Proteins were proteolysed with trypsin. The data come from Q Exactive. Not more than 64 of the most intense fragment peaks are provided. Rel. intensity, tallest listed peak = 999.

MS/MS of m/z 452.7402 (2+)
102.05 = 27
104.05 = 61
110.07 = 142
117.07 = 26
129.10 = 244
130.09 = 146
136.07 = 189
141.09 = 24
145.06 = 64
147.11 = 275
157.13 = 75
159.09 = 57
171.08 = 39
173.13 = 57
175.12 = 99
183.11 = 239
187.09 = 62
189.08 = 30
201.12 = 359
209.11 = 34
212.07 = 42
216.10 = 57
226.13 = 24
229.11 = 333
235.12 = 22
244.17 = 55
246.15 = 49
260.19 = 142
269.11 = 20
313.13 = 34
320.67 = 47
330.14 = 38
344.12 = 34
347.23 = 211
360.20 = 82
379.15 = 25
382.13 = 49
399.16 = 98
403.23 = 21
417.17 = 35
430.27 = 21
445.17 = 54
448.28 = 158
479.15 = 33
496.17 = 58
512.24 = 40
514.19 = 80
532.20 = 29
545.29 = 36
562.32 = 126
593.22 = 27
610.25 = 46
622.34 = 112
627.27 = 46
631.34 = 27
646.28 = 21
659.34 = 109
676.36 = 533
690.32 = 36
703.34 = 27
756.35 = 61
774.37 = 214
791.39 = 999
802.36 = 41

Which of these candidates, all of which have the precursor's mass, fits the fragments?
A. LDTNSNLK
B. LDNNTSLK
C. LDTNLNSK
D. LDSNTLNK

B

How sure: 99%
Fragment assignments:
147.11 y1
347.23 y3
448.28 y4
562.32 y5
676.36 y6
791.39 y7
130.09 y1-NH3
430.27 y4-H2O
545.29 y5-NH3
659.34 y6-NH3
774.37 y7-NH3
627.27 b6-H2O
201.12 a2
216.10 internal NT
330.14 internal NNT
344.12 internal DNN
417.17 internal NNTS
445.17 internal DNNT